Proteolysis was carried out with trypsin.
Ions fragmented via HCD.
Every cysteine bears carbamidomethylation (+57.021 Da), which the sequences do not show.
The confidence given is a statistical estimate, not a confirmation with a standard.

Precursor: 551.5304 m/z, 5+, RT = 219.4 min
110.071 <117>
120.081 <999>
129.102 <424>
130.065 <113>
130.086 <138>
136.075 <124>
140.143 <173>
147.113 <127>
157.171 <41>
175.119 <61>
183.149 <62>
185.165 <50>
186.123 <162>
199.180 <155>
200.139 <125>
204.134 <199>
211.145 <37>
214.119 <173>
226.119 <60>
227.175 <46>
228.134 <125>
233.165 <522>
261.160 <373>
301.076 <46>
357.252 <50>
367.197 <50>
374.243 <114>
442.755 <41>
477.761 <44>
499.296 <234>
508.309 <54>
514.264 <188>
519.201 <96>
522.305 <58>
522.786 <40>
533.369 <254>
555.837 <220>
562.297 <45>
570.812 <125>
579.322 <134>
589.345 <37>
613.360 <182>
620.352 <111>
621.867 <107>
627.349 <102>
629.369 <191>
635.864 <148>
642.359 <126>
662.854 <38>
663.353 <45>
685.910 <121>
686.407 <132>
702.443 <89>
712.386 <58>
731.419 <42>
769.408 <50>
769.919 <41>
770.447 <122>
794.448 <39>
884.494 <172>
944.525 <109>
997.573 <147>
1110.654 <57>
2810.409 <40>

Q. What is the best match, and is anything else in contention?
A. LFDRAKVNVNLLIFLLNKKFYGK
Assignment confidence: almost certain, 99%
Runners-up: -

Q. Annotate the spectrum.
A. imm F at 120.081, y1-H2O at 129.102, y1-NH3 at 130.086, imm Y at 136.075, y1 at 147.113, y2-H2O at 186.123, int LL-CO at 199.180, int AK at 200.139, y2 at 204.134, int VN at 214.119, int LL at 227.175, int NL at 228.134, a2 at 233.165, b2 at 261.160, y3 at 367.197, int LIF at 374.243, y7++ at 442.755, y8++ at 499.296, y4 at 514.264, b9++ at 522.305, y9++ at 555.837, b10-NH3++ at 570.812, b10++ at 579.322, b11-NH3++ at 627.349, y10++ at 629.369, b11++ at 635.864, y5 at 642.359, y11++ at 685.910, y11++ M+1 at 686.407, b6 at 731.419, y6 at 770.447, y7 at 884.494, b8 at 944.525, y8 at 997.573, y9 at 1110.654

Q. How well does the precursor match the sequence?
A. m/z (calc) = 551.5304; error = 0.0 ppm.

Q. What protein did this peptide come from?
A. Ras GTPase-activating-like protein IQGAP1 (IQGAP1, P46940), residues 1635 to 1657.